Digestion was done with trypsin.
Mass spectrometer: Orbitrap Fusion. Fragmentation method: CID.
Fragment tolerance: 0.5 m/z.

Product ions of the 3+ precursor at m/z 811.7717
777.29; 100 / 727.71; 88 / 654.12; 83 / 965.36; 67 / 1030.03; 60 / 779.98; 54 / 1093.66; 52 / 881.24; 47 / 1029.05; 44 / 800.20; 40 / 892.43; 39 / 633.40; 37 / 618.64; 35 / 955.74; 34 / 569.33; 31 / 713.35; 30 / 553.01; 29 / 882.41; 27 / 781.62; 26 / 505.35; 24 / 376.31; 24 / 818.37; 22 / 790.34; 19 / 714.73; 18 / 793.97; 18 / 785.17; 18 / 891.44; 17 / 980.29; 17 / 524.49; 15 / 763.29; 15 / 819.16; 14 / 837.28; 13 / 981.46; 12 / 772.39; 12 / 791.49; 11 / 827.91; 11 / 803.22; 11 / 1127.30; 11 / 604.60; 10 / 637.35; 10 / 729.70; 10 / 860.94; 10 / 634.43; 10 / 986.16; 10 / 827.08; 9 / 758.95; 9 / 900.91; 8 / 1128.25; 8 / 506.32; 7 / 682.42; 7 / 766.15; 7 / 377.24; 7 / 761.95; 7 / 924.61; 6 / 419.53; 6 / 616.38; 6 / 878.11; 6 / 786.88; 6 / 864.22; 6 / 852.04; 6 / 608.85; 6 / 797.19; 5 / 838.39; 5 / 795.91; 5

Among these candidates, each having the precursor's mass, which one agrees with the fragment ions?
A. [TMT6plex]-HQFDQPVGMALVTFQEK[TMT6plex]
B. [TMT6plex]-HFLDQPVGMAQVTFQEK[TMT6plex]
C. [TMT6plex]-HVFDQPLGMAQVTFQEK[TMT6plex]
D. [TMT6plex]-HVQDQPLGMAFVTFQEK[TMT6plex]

D, [TMT6plex]-HVQDQPLGMAFVTFQEK[TMT6plex]. Count of matched b and y ions: 14 for A, 12 for B, 12 for C and 19 for D.

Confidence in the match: confident
Fragment ions:
y1	376.31
y2	505.35
y3	633.40
b7^2+	524.49
b8^2+	553.01
b9^2+	618.64
b10^2+	654.12
b11^2+	727.71
b12^2+	777.29
b13^2+	827.91
b14^2+	900.91
b15^2+	965.36
y3-NH3	616.38
y1 M+1	377.24
y2 M+1	506.32
y3 M+1	634.43